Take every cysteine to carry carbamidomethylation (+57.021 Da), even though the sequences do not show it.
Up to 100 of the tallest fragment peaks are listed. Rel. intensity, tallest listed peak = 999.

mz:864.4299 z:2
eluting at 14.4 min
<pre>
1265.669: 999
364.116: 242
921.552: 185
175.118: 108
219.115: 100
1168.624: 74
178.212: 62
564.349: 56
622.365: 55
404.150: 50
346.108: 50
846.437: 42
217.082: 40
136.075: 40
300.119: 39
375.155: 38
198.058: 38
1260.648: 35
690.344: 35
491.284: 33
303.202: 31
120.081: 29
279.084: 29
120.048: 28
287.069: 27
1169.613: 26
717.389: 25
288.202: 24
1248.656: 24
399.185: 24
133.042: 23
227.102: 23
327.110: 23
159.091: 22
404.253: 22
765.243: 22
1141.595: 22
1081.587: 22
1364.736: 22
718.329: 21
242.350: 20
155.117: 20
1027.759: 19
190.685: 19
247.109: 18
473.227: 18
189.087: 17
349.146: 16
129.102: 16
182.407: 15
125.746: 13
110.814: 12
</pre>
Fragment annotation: {"175.12": "y1 +R", "288.20": "y2 +I", "564.35": "y4 +YI", "921.55": "y7 +PFI", "1081.59": "y8 +C", "1168.62": "y9 +S", "1265.67": "y10 +P", "1364.74": "y11 +V", "217.08": "b2 +SE", "364.12": "b3 +M(+15.99)", "300.12": "b3-CH4SO", "346.11": "b3-H2O", "399.19": "b4-CH4SO", "189.09": "a2", "219.12": "internal M(+15.99)V-CO", "247.11": "internal M(+15.99)V", "120.08": "Imm-F", "133.04": "Imm-C(cam)", "136.08": "Imm-Y"}
Top candidate: SEM(+15.99)VPSCPFIYIIR
Confidence: very high
Also possible: none found
PTMs: oxidation on M3
Chemical formula: C78H122N18O22S2
Calculated mass: 1726.8423 Da
Share of listed intensity explained: 70%
Bonds covered: 9 of 13
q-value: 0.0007

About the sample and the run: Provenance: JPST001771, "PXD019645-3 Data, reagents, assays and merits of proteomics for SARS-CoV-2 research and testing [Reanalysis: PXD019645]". Recorded for this sample: material: cells. Enzyme used for proteolysis: trypsin. Which instrument? Orbitrap Fusion Lumos.